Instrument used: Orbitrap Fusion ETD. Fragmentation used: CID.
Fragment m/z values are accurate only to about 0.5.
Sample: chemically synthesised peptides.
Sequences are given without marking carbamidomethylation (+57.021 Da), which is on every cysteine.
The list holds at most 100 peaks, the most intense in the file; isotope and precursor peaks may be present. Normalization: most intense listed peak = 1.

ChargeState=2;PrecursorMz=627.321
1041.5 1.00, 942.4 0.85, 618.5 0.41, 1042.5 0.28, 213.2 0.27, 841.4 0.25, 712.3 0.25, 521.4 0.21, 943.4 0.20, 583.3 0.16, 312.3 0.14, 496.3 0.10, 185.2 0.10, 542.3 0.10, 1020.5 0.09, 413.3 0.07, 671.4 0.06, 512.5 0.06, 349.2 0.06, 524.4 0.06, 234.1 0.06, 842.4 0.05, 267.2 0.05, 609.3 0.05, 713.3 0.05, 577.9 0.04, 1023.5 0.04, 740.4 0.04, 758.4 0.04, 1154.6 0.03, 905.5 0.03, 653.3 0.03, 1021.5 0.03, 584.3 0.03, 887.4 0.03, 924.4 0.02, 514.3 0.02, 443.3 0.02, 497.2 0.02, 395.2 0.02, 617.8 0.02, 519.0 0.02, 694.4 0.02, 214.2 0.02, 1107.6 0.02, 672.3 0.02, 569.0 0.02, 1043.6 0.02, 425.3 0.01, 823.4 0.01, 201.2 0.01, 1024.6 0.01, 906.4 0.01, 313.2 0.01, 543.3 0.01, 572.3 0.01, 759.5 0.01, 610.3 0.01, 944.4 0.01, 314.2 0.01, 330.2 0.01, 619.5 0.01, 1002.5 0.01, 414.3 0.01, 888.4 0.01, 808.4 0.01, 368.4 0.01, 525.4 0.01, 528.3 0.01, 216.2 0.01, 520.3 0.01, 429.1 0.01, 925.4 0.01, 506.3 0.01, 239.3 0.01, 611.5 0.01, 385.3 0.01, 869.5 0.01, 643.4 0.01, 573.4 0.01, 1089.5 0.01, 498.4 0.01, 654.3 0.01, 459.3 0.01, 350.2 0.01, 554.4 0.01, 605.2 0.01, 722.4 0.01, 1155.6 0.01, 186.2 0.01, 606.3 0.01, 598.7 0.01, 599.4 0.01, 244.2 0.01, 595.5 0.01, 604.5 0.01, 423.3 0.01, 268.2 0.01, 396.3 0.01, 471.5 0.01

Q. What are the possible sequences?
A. VLVTEESFDSK
Probability: 99%

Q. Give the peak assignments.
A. 1041.5 (y9) | 942.4 (y8) | 618.5 (parent-H2O(2+)) | 1042.5 (y9 isotope) | 213.2 (b2) | 841.4 (y7) | 712.3 (y6) | 521.4 (y9(2+)) | 943.4 (y8 isotope) | 583.3 (y5) | 312.3 (b3) | 496.3 (y4) | 185.2 (a2) | 542.3 (b5) | 1020.5 (b9) | 413.3 (b4) | 671.4 (b6) | 349.2 (y3) | 524.4 (b5-H2O) | 234.1 (y2) | 842.4 (y7 isotope) | 713.3 (y6 isotope) | 577.9 (y10(2+)) | 1023.5 (y9-H2O) | 740.4 (b7-H2O) | 758.4 (b7) | 1154.6 (y10) | 905.5 (b8) | 653.3 (b6-H2O) | 1021.5 (b9 isotope) | 584.3 (y5 isotope) | 887.4 (b8-H2O) | 924.4 (y8-H2O) | 514.3 (a5) | 497.2 (y4 isotope) | 395.2 (b4-H2O) | 672.3 (b6 isotope) | 1024.6 (y9-H2O isotope) | 906.4 (b8 isotope) | 543.3 (b5 isotope) | 759.5 (b7 isotope) | 414.3 (b4 isotope) | 888.4 (b8-H2O isotope) | 525.4 (b5-H2O isotope) | 925.4 (y8-H2O isotope) | 654.3 (b6-H2O isotope) | 350.2 (y3 isotope) | 1155.6 (y10 isotope) | 396.3 (b4-H2O isotope)

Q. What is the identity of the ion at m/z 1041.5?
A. m/z 1041.5 represents y9, namely the last 9 residues (VTEESFDSK), charge 1+.